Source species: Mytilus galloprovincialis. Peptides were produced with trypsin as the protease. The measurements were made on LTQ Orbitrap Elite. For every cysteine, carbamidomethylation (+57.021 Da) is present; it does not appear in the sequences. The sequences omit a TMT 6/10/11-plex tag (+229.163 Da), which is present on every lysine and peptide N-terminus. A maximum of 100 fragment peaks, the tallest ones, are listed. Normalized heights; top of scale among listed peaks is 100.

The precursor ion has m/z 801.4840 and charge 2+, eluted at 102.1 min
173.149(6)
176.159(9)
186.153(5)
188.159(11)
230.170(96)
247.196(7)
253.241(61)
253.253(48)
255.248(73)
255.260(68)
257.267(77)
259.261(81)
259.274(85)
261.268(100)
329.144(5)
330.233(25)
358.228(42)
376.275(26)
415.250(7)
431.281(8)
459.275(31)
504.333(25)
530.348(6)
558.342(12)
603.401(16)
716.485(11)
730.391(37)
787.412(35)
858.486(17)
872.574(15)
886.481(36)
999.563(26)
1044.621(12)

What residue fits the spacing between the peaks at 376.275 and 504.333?
The separation is 128.058, consistent with glutamine (Q) at residue mass 128.059.

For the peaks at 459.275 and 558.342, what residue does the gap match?
Difference 99.067, in line with valine (V) (residue mass 99.068).

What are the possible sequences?
QTVGDGVLVQK [firm]

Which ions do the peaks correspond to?
230.170 whole tag
358.228 b(1)
730.391 b(5)
886.481 b(7)
787.412 b(6)
459.275 b(2)
376.275 y(1)
999.563 b(8)
504.333 y(2)
330.233 a(1)
858.486 a(7)
603.401 y(3)
872.574 y(6)
558.342 b(3)
1044.621 y(8)
716.485 y(4)
431.281 a(2)
530.348 a(3)
329.144 internal-VGDG

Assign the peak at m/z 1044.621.
It is y(8) at m/z 1044.621: the last 8 residues (GDGVLVQK), charge 1+.

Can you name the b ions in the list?
b1, b2, b3, b5, b6, b7 and b8.

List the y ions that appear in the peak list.
y1, y2, y3, y4, y6 and y8.